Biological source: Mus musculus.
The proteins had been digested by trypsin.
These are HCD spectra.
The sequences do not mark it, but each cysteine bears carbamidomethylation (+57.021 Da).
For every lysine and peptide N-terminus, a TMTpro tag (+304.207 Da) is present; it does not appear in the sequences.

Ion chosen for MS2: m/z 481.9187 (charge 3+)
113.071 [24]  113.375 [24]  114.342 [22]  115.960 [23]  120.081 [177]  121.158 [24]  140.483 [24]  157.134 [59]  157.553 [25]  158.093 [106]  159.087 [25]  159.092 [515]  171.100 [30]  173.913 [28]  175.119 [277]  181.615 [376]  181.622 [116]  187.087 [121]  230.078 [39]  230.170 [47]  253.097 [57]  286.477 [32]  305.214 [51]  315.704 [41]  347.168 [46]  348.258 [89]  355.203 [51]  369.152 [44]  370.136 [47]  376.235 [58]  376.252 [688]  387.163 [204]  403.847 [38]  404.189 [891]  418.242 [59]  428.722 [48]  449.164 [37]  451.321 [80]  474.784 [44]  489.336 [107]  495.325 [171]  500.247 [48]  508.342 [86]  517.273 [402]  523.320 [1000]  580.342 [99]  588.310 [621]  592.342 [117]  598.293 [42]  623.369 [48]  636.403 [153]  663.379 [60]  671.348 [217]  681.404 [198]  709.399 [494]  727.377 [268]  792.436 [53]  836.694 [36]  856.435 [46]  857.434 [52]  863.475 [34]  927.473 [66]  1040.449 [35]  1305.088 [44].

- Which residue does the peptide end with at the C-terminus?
  Arginine, i.e. R.

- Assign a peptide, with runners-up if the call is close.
  AFWM(ox)AIGGDR
Confidence: almost certain, 99%

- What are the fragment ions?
  175.119 y1, 347.168 y3, 404.189 y4, 517.273 y5, 588.310 y6, 376.252 b1, 523.320 b2, 709.399 b3, 856.435 b4, 927.473 b5, 158.093 y1-17, 387.163 y4-17, 500.247 y5-17, 671.348 y7-64, 792.436 b4-64, 863.475 b5-64, 348.258 a1, 495.325 a2, 681.404 a3, 230.078 int. GGD, 120.081 imm(F), 159.092 imm(W), 305.214 tag ion

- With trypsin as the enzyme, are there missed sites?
  None were missed.

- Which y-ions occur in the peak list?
  y1, y3, y4, y5 and y6.